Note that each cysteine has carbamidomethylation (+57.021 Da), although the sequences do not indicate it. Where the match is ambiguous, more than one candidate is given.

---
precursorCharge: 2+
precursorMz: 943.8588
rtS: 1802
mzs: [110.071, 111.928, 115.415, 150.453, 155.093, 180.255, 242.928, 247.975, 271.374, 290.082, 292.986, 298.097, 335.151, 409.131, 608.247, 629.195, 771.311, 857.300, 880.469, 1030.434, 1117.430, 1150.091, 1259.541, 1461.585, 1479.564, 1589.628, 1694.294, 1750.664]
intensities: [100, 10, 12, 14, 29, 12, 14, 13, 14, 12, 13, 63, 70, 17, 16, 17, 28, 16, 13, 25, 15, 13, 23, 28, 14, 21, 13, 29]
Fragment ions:
335.151 y2 +CR
608.247 y5 +GTD
771.311 y6 +Y
1589.628 y13
298.097 b2 +HC
629.195 b5 +ESD
409.131 b3-H2O
290.082 internal-CE
110.071 immonium H
Match: HCESDLDCVYGTDCR, fairly confident
Modifications: only the fixed ones | Chemical formula: C73H111N23O30S3 | Precursor error: +0.1 ppm | Intensity explained: 52% | Bonds covered: 5 of 14 | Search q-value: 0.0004 | Species: Homo sapiens | Precursor neutral mass: 1885.703 Da | Residues whose order the peaks leave open: H1-C2, E3-D5, L6-V9, G11-D13, C14-R15

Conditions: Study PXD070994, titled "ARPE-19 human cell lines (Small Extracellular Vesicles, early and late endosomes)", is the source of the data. The sample derives from Homo sapiens. Recorded for this sample: strain: ARPE-19; material: late endosomes; genotype: wild type. Enzyme used for proteolysis: trypsin. Data were collected on Q Exactive HF.